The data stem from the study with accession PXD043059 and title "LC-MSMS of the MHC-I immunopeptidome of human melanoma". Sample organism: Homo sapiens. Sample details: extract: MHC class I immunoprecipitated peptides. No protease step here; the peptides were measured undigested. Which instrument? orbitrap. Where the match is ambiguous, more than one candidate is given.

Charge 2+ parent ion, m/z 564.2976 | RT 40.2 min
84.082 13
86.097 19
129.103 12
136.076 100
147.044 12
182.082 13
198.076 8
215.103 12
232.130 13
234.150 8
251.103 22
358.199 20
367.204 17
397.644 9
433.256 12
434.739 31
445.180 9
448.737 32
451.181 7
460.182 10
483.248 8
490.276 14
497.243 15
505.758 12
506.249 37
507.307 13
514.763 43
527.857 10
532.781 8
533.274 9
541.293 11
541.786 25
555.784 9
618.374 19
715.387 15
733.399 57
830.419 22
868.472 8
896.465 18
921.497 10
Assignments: 136.076 [imm(Y)], 733.399 [b6], 448.737 [b7^2], 358.199 [b6-H2O^2], 618.374 [b5], 86.097 [imm(L/I)], 896.465 [b7], 367.204 [b6^2], 715.387 [b6-H2O], 497.243 [b8-NH3^2], 490.276 [b4], 232.130 [y2], 84.082 [imm(K-NH3)], 505.758 [b8^2], 433.256 [b3], 215.103 [y2-NH3], 555.784 [prec-NH3^2], 868.472 [a7]
Suggested sequence: RLYGKDYNV
Estimated probability: 0.99
Theoretical neutral mass: 1126.5771 Da
Bond coverage: 6 of 8
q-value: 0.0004
Source protein: Ectonucleoside triphosphate diphosphohydrolase 1 (ENTPD1, P49961)
Protein positions: 240-248
Organism: Homo sapiens